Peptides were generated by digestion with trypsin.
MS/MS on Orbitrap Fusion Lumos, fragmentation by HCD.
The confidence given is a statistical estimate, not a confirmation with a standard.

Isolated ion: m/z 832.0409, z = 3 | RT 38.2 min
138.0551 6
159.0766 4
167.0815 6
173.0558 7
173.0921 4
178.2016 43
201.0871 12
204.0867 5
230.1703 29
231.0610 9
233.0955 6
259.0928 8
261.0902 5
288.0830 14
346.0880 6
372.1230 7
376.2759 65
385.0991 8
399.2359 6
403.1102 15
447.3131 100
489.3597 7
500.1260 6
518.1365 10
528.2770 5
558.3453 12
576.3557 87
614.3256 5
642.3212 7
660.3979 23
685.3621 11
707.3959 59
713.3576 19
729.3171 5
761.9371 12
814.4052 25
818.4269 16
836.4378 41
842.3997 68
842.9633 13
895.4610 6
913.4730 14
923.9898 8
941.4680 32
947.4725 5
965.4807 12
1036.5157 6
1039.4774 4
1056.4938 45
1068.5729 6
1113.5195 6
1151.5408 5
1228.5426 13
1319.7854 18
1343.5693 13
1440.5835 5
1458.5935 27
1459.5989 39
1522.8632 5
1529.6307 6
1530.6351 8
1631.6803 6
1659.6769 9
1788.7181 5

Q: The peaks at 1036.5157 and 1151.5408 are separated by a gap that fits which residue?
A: The two peaks differ by 115.0251; this matches aspartate (D), residue mass 115.0269.

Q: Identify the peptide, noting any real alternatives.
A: LERENAEVDGDDDAEEMEAK[TMT6plex] [almost certain]

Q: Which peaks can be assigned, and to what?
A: {"internal-DG": 173.0558, "internal-AE-CO": 173.0921, "internal-AE": 201.0871, "cleaved tag": 230.1703, "internal-DD": 231.0610, "internal-EM-CO": 233.0955, "internal-EE": 259.0928, "internal-EM": 261.0902, "internal-DGD": 288.0830, "internal-DDD": 346.0880, "y1": 376.2759, "b3": 399.2359, "internal-DGDD": 403.1102, "y2": 447.3131, "b4": 528.2770, "y3-H2O": 558.3453, "y3": 576.3557, "a5": 614.3256, "b5": 642.3212, "a6": 685.3621, "y4": 707.3959, "b6": 713.3576, "a7": 814.4052, "y5-H2O": 818.4269, "y5": 836.4378, "b7": 842.3997, "a8": 913.4730, "b8": 941.4680, "y6-H2O": 947.4725, "y6": 965.4807, "y7": 1036.5157, "b9-NH3": 1039.4774, "b9": 1056.4938, "b10": 1113.5195, "y8": 1151.5408, "b11": 1228.5426, "b12": 1343.5693, "b13-H2O": 1440.5835, "b13": 1458.5935, "b13 iso1": 1459.5989, "b14": 1529.6307, "b14 iso1": 1530.6351}